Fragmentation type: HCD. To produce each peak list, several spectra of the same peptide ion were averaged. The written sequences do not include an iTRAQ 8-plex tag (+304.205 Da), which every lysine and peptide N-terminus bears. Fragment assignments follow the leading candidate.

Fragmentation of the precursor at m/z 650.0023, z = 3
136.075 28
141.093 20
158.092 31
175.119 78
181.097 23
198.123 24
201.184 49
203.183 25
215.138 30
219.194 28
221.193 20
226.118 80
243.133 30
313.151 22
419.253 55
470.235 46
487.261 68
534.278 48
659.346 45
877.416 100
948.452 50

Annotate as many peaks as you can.
y1 +R (175.119), y4 +PQS (487.261), y6 +AT (659.346), b1 +N (419.253), b2 +D (534.278), b5 +DLD (877.416), b6 +A (948.452), y1-NH3 (158.092), y4-NH3 (470.235), PQ-CO internal (198.123), LE-CO internal (215.138), PQ internal (226.118), LE internal (243.133), PQS internal (313.151)

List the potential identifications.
{"NDDLDAVLEATPQSR": "almost certain, 99%"}

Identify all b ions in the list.
b1, b2, b5 and b6.

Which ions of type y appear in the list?
y1, y4 and y6.

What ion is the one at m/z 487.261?
Ion: y4. m/z: 487.261. Corresponds to the last 4 residues (PQSR), charge 1+.